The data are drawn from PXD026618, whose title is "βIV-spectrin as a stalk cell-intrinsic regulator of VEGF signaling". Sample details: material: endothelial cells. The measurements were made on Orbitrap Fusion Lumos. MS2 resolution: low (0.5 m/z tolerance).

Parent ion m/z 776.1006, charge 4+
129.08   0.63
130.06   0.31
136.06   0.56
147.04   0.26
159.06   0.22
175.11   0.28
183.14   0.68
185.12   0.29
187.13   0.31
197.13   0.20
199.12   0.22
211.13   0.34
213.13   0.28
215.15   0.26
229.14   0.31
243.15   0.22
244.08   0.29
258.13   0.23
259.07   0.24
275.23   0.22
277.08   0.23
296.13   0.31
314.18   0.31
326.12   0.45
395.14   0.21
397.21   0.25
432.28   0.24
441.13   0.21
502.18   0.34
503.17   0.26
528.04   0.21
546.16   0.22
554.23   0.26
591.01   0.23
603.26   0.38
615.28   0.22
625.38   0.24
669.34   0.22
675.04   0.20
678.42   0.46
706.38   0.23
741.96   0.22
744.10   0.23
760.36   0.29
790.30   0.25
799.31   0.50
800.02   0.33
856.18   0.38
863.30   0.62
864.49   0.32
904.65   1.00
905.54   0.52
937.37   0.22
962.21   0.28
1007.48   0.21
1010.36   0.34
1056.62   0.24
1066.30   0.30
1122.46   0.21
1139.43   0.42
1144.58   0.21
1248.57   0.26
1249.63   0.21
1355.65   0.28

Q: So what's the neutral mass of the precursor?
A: Neutral mass = 4 × (m/z − 1.00728) = 3100.373 Da.

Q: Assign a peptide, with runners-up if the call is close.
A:
1. EGTEM[+15.9949]EDEELDPLDAYMEEVKEEVKK	confident

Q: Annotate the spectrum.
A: 129.08 [y1-H2O]; 136.06 [imm(Y)]; 147.04 [y1]; 159.06 [a2]; 187.13 [b2]; 258.13 [y2-NH3]; 275.23 [y2]; 546.16 [b5-H2O]; 603.26 [y15^3]; 615.28 [y5-NH3]; 706.38 [y11^2]; 741.96 [y12^2]; 760.36 [y6]; 790.30 [b7-H2O or y13-H2O^2]; 799.31 [y13^2]; 856.18 [y14^2]; 904.65 [y15^2]; 937.37 [b8]; 962.21 [y16^2]; 1066.30 [b9]; 1248.57 [y10]; 1249.63 [y10 M+1]; 1355.65 [b23-H2O^2]

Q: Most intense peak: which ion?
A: m/z 904.65 is identified as y15^2, representing the last 15 residues (PLDAYMEEVKEEVKK), charge 2+.